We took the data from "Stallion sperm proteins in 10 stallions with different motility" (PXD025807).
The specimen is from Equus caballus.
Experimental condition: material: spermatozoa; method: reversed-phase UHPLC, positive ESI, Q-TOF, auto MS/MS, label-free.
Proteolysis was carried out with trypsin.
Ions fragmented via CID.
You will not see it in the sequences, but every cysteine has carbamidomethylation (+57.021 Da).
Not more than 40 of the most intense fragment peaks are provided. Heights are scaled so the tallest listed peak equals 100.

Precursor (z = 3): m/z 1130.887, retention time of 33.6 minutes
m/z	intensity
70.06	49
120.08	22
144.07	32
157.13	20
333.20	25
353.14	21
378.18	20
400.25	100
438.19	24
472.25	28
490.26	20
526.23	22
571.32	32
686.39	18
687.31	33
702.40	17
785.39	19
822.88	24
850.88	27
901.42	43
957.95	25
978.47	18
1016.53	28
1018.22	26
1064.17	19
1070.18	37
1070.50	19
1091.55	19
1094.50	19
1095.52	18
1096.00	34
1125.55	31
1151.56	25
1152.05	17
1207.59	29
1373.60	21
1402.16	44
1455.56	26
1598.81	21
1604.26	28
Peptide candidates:
1) ALFGTVDSWLIWSLTGGVNGGVHCTDVTNASR (60%)
Interpreted peaks:
1373.60 → y13
687.31 → y13(2+)
850.88 → y17(2+)
901.42 → y18(2+)
957.95 → y19(2+)
1094.50 → y21(2+)
1207.59 → y23(2+)
490.26 → b5
472.25 → b5-H2O
571.32 → b6-H2O
157.13 → a2
120.08 → immonium F